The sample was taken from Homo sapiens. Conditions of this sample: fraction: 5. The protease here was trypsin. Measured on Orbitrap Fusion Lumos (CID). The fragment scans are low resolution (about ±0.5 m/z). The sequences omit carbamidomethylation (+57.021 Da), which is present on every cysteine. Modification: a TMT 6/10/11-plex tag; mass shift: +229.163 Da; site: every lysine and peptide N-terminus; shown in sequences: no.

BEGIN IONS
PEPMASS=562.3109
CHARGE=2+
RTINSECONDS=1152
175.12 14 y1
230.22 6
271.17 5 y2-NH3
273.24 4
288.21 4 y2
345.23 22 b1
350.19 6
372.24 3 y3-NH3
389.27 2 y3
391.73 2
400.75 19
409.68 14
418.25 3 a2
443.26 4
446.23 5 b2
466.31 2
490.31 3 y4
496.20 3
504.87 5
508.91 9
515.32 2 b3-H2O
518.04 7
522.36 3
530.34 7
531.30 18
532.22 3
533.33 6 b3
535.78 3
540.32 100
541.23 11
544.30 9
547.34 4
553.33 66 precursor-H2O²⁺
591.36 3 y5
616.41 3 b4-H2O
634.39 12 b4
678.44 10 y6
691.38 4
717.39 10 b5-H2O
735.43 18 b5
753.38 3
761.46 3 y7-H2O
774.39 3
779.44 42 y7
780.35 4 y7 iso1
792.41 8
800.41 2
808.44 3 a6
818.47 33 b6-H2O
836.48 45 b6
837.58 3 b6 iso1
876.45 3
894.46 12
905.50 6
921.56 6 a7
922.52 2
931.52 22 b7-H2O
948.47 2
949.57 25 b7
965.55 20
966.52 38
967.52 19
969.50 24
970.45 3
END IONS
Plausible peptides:
  DTSTTTIR 99%
Monoisotopic mass: 1122.6084 Da
Explained intensity: 49%
Cleavages seen: 7 of 7
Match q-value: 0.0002
Protein match: UPF0489 protein C5orf22 (C5orf22, Q49AR2)
Observed mass: 1122.607 Da